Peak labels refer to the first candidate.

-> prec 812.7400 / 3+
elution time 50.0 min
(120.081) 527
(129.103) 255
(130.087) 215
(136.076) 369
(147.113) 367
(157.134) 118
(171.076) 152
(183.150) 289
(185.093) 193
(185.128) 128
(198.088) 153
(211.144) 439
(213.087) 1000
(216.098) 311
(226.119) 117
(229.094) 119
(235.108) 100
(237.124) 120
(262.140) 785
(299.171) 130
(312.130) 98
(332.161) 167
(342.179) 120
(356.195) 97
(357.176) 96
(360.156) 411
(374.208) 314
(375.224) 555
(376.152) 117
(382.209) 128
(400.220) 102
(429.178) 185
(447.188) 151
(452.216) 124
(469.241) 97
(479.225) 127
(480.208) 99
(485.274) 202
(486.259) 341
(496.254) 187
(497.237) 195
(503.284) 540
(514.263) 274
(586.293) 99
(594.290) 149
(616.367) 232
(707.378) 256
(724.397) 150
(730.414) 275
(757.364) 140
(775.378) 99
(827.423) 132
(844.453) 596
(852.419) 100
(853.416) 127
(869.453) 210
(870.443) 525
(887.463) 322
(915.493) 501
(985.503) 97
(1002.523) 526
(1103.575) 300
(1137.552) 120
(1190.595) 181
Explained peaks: y1 +K = 147.113, y2 +D = 262.140, y3 +I = 375.224, y4 +Q = 503.284, y5 +I = 616.367, y6 +N = 730.414, y7 +N = 844.453, y8 +A = 915.493, y9 +S = 1002.523, y10 +T = 1103.575, y11 +S = 1190.595, y14++ +PDF = 775.378, b2 +LA = 185.128, b3 +N = 299.171, b4 +T = 400.220, b5 +N = 514.263, b7 +PL = 724.397, b8 +Y = 887.463, y1-H2O = 129.103, y1-NH3 = 130.087, y4-H2O = 485.274, y4-NH3 = 486.259, y7-NH3 = 827.423, y9-NH3 = 985.503, b4-H2O = 382.209, b5-H2O = 496.254, b5-NH3 = 497.237, b6-NH3 = 594.290, b7-NH3 = 707.378, b8-H2O = 869.453, b8-NH3 = 870.443, a2 = 157.134, int. PL-CO = 183.150, int. PD-CO = 185.093, int. NT-H2O = 198.088, int. PL = 211.144, int. PD = 213.087, int. NT = 216.098, int. NN = 229.094, int. FS = 235.108, int. NNI = 342.179, int. NIQ = 356.195, int. QID = 357.176, int. PDF = 360.156, int. PLY = 374.208, int. YPD = 376.152, int. PDFS = 447.188, F immonium = 120.081, Y immonium = 136.076
Assignment: LANTNPLYPDFSTSANNIQIDK
Conf.: 99%
Mods: none
Chemical formula: C107H166N28O37
Monoisotopic mass: 2435.1969 Da
Bond coverage: 17 of 21
From protein: N-acetylgalactosamine kinase (GALK2, Q01415)
Location: 81-102
Organism: Homo sapiens
Observed mass: 2435.198 Da

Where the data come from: Sample from Homo sapiens. The fragments were produced by HCD.